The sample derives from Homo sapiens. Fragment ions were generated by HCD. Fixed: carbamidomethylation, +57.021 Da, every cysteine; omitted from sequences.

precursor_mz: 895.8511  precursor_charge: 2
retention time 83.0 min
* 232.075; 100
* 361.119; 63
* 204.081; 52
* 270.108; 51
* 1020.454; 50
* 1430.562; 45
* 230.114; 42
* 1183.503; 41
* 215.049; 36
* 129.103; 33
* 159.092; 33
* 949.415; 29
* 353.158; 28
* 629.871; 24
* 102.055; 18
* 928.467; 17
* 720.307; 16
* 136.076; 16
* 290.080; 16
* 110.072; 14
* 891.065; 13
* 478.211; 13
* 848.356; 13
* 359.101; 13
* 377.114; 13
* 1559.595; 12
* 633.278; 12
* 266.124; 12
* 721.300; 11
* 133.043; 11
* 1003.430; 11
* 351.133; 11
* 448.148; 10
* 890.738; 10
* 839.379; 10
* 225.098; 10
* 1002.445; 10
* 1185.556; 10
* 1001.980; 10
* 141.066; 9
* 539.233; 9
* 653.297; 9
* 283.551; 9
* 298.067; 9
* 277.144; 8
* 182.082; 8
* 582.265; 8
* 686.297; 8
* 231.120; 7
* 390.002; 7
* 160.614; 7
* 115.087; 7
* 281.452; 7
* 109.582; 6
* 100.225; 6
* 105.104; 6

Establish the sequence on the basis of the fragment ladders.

The precursor at m/z 895.8511, charge 2+, has a neutral mass of 1789.688 Da.

y ions, from the C-terminus, starting at water plus a proton (19.018):
y1 182.082: +163.064 = Y
y(n) 633.278: +451.196 = a stretch of undetermined residues
y(n) 720.307: +87.029 = S
y(n) 848.356: +128.049 = Q
y(n) 949.415: +101.059 = T
y(n) 1020.454: +71.039 = A
y(n) 1183.503: +163.049 = Y
y(n) 1430.562: +247.059 = a gap that fits C(+57.02) + S (order open)
y(n) 1559.595: +129.033 = E
Subtract the last y ion from the whole peptide (MH+): 231.10 = a stretch of undetermined residues

b ladder from the N-terminus, baseline proton = 1.007:
b2 232.075: +231.068 = a gap that fits A + C(+57.02) (order open)
b3 361.119: +129.044 = E
b4 448.148: +87.029 = S

The complement of y 1183.503 lies 160.05 from b 448.148: C(+57.02)

Sequence with mass gaps: {231.068}ESCYATQS{451.196}Y.

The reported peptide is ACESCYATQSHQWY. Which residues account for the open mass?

231.068 = AC[Carbamidomethyl] (calculated 231.068)
451.196 = HQW (calculated 451.197)
Peptide mass: 1789.682 Da (calculated).

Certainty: firm
Identified fragments: Imm-E at 102.06, Imm-H at 110.07, Imm-C(cam) at 133.04, Imm-Y at 136.08, Imm-W at 159.09, y1 at 182.08, a2 at 204.08, int. SH at 225.10, int. TQ at 230.11, b2 at 232.08, int. HQ at 266.12, int. CE at 290.08, int. QSH at 353.16, int. CES-H2O at 359.10, b3 at 361.12, int. CES at 377.11, b4 at 448.15, y3-H2O at 478.21, int. SHQW at 539.23, y4 at 633.28, y5 at 720.31, y6 at 848.36, y7 at 949.42, y8-H2O at 1002.45, y8-NH3 at 1003.43, y8 at 1020.45, y9 at 1183.50, y11 at 1430.56, y12 at 1559.60